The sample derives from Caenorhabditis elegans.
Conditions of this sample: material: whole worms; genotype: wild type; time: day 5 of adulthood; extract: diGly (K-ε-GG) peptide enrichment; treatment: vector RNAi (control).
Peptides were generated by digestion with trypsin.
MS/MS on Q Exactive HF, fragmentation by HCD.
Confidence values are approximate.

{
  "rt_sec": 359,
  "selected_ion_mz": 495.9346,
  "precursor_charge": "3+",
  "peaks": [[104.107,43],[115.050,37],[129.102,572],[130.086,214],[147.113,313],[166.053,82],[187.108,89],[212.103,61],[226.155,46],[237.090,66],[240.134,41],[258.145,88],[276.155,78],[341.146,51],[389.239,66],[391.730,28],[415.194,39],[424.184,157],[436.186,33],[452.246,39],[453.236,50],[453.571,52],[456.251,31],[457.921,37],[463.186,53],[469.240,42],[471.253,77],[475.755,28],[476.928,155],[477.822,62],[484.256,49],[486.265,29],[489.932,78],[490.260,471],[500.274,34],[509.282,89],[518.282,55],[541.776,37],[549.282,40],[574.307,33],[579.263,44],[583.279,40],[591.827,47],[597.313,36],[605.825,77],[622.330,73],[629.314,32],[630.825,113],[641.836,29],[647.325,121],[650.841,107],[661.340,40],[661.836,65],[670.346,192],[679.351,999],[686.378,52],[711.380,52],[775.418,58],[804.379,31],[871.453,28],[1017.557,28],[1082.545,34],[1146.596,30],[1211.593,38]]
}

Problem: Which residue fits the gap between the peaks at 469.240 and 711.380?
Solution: It works out to 242.140, which fits lysine (K) with a diglycine remnant of ubiquitin (residue mass 242.138).

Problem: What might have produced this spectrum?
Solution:
- KPNEK[GG]KEELEK [98%]

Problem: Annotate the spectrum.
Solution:
129.10 → y1-H2O
130.09 → y1-NH3
147.11 → y1
212.10 → PN internal
226.16 → b2
258.15 → y2-H2O
276.16 → y2
341.15 → PNE internal
389.24 → y3
453.24 → y10 3+
453.57 → y10 3+ isotope
469.24 → b4
475.76 → b7-H2O 2+
489.93 → p-H2O 3+
490.26 → p-NH3 3+
500.27 → y4-H2O
509.28 → y7 2+
518.28 → y4
549.28 → b8 2+
597.31 → b9-NH3 2+
605.83 → b9 2+
629.31 → y5-H2O
630.83 → y9 2+
647.33 → y5
661.34 → b10-H2O 2+
661.84 → b10-NH3 2+
670.35 → b10 2+
679.35 → y10 2+
711.38 → b5
775.42 → y6
1017.56 → y7
1146.60 → y8